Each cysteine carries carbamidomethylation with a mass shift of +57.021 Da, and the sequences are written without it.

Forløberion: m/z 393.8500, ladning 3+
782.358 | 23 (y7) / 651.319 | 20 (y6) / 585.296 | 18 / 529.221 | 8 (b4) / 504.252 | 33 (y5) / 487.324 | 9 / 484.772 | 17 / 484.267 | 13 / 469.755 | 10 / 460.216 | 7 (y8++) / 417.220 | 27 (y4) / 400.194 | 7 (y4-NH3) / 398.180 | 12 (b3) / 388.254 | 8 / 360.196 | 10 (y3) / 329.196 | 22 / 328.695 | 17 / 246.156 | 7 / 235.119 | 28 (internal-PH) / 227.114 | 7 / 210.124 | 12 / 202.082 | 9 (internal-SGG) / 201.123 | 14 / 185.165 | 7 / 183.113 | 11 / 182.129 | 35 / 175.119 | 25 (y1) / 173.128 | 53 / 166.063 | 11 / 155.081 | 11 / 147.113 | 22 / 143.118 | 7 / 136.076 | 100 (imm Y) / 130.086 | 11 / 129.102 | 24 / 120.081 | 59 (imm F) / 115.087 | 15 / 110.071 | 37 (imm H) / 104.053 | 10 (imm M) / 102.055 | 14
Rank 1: YPHMFSGGQR
Match confidence: 99%
Formula: C52H74N16O14S | Theoretical neutral mass: 1178.5291 Da | Error: -0.8 ppm | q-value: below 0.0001 | Precursor neutral mass: 1178.528 Da | Order not fixed by the main ion series: Y1-P2, G8-Q9

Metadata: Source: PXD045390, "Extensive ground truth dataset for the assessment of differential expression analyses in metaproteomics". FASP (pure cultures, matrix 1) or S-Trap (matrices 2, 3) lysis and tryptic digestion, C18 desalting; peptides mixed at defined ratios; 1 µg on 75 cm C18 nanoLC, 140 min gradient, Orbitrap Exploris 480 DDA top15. The protein sample was treated with trypsin for digestion. Acquisition: HCD on Orbitrap Exploris 480.